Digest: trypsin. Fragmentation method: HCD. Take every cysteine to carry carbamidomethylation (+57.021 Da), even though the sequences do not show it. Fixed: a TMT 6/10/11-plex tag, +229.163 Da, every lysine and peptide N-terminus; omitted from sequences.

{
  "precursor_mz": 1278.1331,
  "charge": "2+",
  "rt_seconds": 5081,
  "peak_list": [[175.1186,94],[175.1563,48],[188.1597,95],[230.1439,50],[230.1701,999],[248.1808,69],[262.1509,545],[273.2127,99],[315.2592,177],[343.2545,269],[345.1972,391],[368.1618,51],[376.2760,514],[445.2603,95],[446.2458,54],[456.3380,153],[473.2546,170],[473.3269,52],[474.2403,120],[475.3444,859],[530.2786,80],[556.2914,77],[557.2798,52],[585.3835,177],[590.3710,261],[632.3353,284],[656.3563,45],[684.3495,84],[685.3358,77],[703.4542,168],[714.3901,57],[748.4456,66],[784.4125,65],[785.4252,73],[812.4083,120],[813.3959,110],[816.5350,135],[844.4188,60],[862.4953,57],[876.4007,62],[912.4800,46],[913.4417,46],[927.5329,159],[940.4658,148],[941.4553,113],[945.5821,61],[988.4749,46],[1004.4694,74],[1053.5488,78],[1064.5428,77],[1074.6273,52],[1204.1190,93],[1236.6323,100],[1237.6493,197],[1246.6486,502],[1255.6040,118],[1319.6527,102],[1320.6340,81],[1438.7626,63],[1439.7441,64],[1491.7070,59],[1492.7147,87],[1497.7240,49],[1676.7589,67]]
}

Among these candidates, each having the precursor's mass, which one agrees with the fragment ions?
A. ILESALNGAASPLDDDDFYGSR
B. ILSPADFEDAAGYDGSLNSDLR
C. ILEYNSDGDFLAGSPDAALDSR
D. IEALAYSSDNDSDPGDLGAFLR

Option C: ILEYNSDGDFLAGSPDAALDSR. b and y ions that find a matching peak: 5 for A, 3 for B, 13 for C and 2 for D.

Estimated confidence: 90%
Assigned peaks:
| m/z | ion |
|---|---|
| 230.1701 | whole tag |
| 262.1509 | y2 |
| 632.3353 | y6 |
| 343.2545 | b1 |
| 585.3835 | b3 |
| 315.2592 | a1 |
| 456.3380 | b2 |
| 1319.6527 | y13 |
| 175.1186 | y1 |
| 1492.7147 | y15 isotope |
| 1064.5428 | b7 |
| 1676.7589 | y17-NH3 |
| 748.4456 | b4 |
| 844.4188 | y8 |
| 1491.7070 | y15 |
| 862.4953 | b5 |
| 988.4749 | y10 |
| 913.4417 | y9-H2O |